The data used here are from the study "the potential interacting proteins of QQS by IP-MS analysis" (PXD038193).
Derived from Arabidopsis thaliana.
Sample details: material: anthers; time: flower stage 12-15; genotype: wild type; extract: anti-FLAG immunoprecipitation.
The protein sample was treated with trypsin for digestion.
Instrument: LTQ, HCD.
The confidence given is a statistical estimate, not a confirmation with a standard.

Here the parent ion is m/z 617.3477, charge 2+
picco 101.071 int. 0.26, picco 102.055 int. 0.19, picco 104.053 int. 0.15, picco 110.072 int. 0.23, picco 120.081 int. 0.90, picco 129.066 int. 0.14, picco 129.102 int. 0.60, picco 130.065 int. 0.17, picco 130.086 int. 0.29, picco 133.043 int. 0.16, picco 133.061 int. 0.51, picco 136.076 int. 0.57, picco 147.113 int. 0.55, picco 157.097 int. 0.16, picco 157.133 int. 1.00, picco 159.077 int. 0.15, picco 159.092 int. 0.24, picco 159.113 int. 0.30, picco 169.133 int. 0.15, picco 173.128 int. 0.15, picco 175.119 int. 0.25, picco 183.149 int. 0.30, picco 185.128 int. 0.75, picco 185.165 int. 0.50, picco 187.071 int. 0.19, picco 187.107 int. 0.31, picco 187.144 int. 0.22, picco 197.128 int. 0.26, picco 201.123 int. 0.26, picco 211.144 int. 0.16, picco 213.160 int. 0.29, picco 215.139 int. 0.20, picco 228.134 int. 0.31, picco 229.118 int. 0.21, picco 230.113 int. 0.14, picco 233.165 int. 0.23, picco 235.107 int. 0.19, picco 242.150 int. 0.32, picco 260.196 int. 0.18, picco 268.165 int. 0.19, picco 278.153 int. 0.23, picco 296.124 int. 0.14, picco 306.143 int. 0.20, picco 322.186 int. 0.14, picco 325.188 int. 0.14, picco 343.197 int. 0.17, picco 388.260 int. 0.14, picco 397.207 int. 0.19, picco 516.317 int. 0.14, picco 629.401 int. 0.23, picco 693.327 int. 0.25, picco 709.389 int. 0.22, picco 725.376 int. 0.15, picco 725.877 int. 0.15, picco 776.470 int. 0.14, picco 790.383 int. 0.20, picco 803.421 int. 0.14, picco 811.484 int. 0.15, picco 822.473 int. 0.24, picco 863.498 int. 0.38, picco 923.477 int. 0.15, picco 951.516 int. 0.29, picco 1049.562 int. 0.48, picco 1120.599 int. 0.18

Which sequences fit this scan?
LAGESFLQQLK
Certainty: 99%

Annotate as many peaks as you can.
157.133 [a2]; 120.081 [Imm-F]; 185.128 [b2]; 129.102 [y1-H2O]; 147.113 [y1]; 1049.562 [y9]; 863.498 [y7]; 242.150 [b3]; 130.086 [y1-NH3]; 101.071 [Imm-Q]; 629.401 [y5]; 102.055 [Imm-E]; 1120.599 [y10]; 260.196 [y2]; 776.470 [y6]; 516.317 [y4]; 388.260 [y3]

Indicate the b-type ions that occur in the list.
b2 and b3.

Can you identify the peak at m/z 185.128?
The signal at m/z 185.128 corresponds to b2, namely the first 2 residues (LA), charge 1+.

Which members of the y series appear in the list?
y1, y2, y3, y4, y5, y6, y7, y9 and y10.